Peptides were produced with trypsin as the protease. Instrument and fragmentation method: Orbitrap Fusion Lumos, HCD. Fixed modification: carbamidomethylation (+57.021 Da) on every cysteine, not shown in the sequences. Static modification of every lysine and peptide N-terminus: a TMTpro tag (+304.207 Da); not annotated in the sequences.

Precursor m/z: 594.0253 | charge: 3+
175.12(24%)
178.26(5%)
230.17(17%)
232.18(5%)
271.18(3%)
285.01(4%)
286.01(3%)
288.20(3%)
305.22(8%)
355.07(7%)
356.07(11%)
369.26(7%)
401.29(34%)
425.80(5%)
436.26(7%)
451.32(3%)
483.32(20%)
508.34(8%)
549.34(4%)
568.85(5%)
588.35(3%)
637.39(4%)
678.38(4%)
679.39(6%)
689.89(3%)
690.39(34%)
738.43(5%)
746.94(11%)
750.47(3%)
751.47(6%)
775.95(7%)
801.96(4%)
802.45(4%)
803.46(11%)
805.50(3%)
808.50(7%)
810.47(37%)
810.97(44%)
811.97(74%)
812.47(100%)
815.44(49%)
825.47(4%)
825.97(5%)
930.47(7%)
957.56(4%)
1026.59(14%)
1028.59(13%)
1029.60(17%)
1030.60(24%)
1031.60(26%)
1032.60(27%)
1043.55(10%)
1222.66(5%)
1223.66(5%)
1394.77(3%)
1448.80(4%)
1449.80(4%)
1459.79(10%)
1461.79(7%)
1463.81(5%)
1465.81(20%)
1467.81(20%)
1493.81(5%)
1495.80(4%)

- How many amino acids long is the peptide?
  10 residues in total.

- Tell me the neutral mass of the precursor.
  By the relation M = (m/z − 1.00728) × 3, M is 1779.054 Da.

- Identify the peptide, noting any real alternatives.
  KLDGNQDLIR (confident)

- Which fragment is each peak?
  y1+ at 175.12, y2-NH3+ at 271.18, y2+ at 288.20, intact tag at 305.22, b1++ at 369.26, y3+ at 401.29, b2++ at 425.80, b3++ at 483.32, b5++ at 568.85, parent-NH3+++ at 588.35, b7++ at 690.39, b8++ at 746.94, y7+ at 815.44, y8+ at 930.47, y9+ at 1043.55